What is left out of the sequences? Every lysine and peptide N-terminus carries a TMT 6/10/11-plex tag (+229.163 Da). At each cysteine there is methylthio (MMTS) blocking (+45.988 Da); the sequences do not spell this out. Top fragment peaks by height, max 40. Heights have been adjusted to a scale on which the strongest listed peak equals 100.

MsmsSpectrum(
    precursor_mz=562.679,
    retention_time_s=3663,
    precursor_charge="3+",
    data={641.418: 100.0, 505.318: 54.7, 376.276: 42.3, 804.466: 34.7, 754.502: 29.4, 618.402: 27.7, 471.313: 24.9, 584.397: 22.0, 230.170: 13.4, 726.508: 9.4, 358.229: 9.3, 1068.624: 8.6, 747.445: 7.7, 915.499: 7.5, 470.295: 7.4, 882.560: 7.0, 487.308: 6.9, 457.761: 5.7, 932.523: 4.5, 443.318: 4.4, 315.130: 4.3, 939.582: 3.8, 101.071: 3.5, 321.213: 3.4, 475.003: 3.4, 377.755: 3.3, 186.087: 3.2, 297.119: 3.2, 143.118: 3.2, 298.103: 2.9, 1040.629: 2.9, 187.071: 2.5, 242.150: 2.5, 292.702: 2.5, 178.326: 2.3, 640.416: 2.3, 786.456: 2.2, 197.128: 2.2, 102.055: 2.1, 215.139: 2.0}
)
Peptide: GAILGIQGEIQ(+0.98)K
ID confidence: very high
Competing matches: n/a
Bond coverage: 10 of 11
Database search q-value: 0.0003
Source protein: Alpha-actinin-3 (Actn3, O88990)
Residues: 579-590
Taxon: Mus musculus
Observed mass: 1685.015 Da
Stretches of unproven order: G1-A2
Marked peaks: imm(Q) = 101.071, imm(E) = 102.055, internal QG = 186.087, internal GE = 187.071, cleaved tag = 230.170, internal IQ = 242.150, internal QGE-H2O = 297.119, internal QGE = 315.130, b2+ = 358.229, y1+ = 376.276, a3+ = 443.318, y6-H2O++ = 457.761, b3+ = 471.313, y2-H2O+ = 487.308, y2+ = 505.318, b4+ = 584.397, y3+ = 618.402, b5+ = 641.418, a6+ = 726.508, y4+ = 747.445, b6+ = 754.502, y5-H2O+ = 786.456, y5+ = 804.466, b7+ = 882.560, y6-NH3+ = 915.499, y6+ = 932.523, b8+ = 939.582, a9+ = 1040.629, b9+ = 1068.624

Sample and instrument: The sample originates from Mus musculus. Recorded for this sample: strain: C57BL/6J; material: quadriceps muscle; extract: TiO2 phosphopeptide enrichment (acetyl-lysine flow-through); sex: male; mixed groups: young, aged, aged + Corylin, pooled reference. Digest: trypsin. Instrument used: Orbitrap Fusion Lumos.